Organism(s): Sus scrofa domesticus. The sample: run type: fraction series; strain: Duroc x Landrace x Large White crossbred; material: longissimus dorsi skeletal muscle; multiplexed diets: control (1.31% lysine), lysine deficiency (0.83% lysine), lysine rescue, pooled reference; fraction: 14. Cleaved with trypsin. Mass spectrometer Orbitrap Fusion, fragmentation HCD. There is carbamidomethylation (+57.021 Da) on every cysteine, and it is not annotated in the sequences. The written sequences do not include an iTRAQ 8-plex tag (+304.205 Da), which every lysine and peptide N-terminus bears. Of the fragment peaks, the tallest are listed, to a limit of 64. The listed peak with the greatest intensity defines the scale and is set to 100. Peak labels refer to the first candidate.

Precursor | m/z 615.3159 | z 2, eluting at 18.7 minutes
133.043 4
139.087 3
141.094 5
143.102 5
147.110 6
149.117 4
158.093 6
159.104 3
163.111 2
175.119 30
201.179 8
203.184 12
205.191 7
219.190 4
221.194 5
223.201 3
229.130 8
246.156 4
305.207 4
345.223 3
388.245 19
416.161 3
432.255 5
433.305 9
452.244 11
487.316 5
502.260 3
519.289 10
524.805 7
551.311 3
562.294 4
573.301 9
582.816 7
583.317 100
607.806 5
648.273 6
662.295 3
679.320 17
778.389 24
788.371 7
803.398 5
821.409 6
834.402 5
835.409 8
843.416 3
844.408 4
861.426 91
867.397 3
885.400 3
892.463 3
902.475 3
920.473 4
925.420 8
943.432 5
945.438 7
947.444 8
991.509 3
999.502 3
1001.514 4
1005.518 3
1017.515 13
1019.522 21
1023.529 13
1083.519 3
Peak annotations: {"175.12": "y1", "246.16": "y2", "345.22": "y3", "432.26": "y4", "519.29": "y5", "679.32": "y6", "778.39": "y7", "452.24": "b1", "551.31": "b2", "885.40": "b5", "158.09": "y1-17", "229.13": "y2-17", "502.26": "y5-17", "662.30": "y6-17", "487.32": "b2-64", "821.41": "b5-64", "867.40": "b5-18", "583.32": "parent-64^2", "133.04": "imm. C(cam)"}
Candidate sequences:
1. M[Oxidation]VCSSVAR, 99%
Measured neutral mass: 1228.617 Da; Order not fixed by the main ion series: none